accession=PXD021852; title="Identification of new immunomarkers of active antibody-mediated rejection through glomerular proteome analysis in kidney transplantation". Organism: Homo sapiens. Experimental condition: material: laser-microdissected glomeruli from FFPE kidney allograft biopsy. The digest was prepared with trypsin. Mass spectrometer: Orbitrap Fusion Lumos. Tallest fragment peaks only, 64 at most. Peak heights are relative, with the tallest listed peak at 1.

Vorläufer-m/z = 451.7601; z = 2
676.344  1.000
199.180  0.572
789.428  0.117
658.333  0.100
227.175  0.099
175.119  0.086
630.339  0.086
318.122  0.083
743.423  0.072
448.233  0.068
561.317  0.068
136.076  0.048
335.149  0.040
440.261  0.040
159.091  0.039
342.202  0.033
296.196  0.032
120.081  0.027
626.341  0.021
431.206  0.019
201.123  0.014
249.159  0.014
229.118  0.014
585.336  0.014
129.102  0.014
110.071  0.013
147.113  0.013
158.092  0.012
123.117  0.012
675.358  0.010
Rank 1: LIS[Formyl]LIC[Carbamidomethyl]R
Assignment confidence: very likely, 90%
Not ruled out: none close
Modified residues: formylation on S3 and carbamidomethylation on C6 | Molecular formula: C39H71N11O11S | Taxon: Homo sapiens | Measured neutral mass: 901.506 Da | Order not fixed by the main ion series: none
Ion assignments: y1 (175.119) | y2 (335.149) | y3 (448.233) | y4 (561.317) | y5 (676.344) | y6 (789.428) | b2 (227.175) | b3 (342.202) | y1-NH3 (158.092) | y2-NH3 (318.122) | y3-NH3 (431.206) | y5-H2O (658.333) | a2 (199.180) | int IS[Formyl]-CO (201.123) | int IS[Formyl] (229.118)